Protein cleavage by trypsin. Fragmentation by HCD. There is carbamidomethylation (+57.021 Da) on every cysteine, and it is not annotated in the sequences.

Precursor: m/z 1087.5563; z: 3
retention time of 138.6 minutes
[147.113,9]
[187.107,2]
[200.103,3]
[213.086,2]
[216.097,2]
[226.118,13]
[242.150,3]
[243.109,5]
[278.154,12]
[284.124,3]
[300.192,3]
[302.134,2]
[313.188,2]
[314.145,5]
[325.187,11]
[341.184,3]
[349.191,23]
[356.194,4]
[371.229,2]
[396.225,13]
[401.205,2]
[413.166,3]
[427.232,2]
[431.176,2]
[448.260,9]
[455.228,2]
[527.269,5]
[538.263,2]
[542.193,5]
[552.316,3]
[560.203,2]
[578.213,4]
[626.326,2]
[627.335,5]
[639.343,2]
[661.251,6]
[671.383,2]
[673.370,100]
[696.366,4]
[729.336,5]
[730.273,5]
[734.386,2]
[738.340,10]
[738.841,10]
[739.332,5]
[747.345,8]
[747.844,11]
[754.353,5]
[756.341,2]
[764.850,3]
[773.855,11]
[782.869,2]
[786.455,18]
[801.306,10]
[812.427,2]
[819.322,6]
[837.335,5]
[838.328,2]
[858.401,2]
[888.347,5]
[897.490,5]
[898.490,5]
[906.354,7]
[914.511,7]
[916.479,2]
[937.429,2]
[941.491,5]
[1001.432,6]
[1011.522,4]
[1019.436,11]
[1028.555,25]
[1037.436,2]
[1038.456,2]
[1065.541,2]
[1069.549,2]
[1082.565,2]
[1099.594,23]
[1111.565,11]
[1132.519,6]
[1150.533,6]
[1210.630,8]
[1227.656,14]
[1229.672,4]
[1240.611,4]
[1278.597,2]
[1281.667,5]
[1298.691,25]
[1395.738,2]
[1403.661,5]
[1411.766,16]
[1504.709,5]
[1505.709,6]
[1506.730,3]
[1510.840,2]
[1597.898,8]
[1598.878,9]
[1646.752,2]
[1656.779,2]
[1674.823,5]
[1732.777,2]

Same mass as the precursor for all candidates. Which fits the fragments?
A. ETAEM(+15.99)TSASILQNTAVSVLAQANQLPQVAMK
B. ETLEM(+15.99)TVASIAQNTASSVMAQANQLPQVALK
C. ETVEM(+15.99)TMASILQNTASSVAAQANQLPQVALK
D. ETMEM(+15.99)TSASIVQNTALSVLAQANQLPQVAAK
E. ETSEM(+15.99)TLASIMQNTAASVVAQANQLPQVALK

Option: A; peptide: ETAEM(+15.99)TSASILQNTAVSVLAQANQLPQVAMK. Count the b and y ions that match: 20 for A, 5 for B, 2 for C, 1 for D and 1 for E.

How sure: 0.99
Annotation: 147.113 -> y1, 187.107 -> internal VS, 200.103 -> internal AQ, 213.086 -> b2-18, 216.097 -> internal NT, 226.118 -> internal PQ, 242.150 -> internal LQ, 243.109 -> internal QN, 278.154 -> y2, 284.124 -> b3-18, 300.192 -> internal SVL, 302.134 -> b3, 313.188 -> internal LAQ, 314.145 -> internal QAN, 325.187 -> internal PQV, 349.191 -> y3, 356.194 -> internal LQN, 371.229 -> internal SVLA, 396.225 -> internal PQVA, 413.166 -> b4-18, 427.232 -> internal ANQL, 431.176 -> b4, 448.260 -> y4, 527.269 -> internal PQVAM, 560.203 -> b5-18, 578.213 -> b5, 661.251 -> b6-18, 673.370 -> y6, 786.455 -> y7, 819.322 -> b8-18, 837.335 -> b8, 897.490 -> y8-17, 898.490 -> y8-17 iso1, 906.354 -> b9-18, 914.511 -> y8, 1011.522 -> y9-17, 1019.436 -> b10-18, 1028.555 -> y9, 1037.436 -> b10, 1082.565 -> y10-17, 1099.594 -> y10, 1132.519 -> b11-18, 1150.533 -> b11, 1210.630 -> y11-17, 1227.656 -> y11, 1278.597 -> b12, 1281.667 -> y12-17, 1298.691 -> y12, 1411.766 -> y13, 1510.840 -> y14, 1646.752 -> b16-17